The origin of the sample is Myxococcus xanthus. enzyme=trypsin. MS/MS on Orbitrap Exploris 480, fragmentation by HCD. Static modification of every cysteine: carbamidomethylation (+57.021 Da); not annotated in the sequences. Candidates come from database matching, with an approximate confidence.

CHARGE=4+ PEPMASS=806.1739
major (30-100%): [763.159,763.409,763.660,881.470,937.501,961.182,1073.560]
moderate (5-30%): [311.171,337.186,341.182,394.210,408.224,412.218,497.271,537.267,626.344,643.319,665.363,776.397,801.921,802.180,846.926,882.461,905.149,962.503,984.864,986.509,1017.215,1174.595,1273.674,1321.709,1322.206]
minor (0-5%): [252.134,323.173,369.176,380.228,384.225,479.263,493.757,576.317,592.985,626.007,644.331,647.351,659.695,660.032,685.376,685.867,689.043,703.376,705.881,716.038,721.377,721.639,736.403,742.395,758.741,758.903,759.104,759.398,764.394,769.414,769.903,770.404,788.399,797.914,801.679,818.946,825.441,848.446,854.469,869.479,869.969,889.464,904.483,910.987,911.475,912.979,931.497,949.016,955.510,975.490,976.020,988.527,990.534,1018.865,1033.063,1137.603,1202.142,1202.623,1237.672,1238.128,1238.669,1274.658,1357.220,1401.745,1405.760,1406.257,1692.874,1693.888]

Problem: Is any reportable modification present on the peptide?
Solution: No modifications to list.

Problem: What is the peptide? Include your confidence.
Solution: ATPAAPAPAAEKPVEKPGHQVTSPFVGTFYR
Assignment confidence: 99%

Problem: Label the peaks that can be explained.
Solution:
252.134,b3-H2O
323.173,b4-H2O
341.182,b4
384.225,a5
394.210,b5-H2O
412.218,b5
493.757,y8 2+
537.267,y9 2+
643.319,y5
716.038,y19 3+
742.395,y6
758.741,y20 3+
763.159,y29 4+
763.409,y29 4+ iso1
763.660,y29 4+ iso2
769.903,y13 2+
770.404,y13 2+ iso1
801.679,parent-H2O 4+
801.921,parent-NH3 4+
825.441,y22 3+
846.926,y15 2+
881.470,y24 3+
889.464,y7
905.149,y25 3+
910.987,b19 2+
937.501,y26 3+
961.182,y27 3+
975.490,y17 2+
984.864,y28 3+
986.509,y8
1017.215,y29 3+
1073.560,y9
1137.603,y20 2+
1174.595,y10
1202.142,y21 2+
1237.672,y22 2+
1273.674,y11
1321.709,y24 2+
1322.206,y24 2+ iso1
1357.220,y25 2+
1401.745,b15
1405.760,y26 2+
1406.257,y26 2+ iso1
1692.874,y15
1693.888,y15 iso1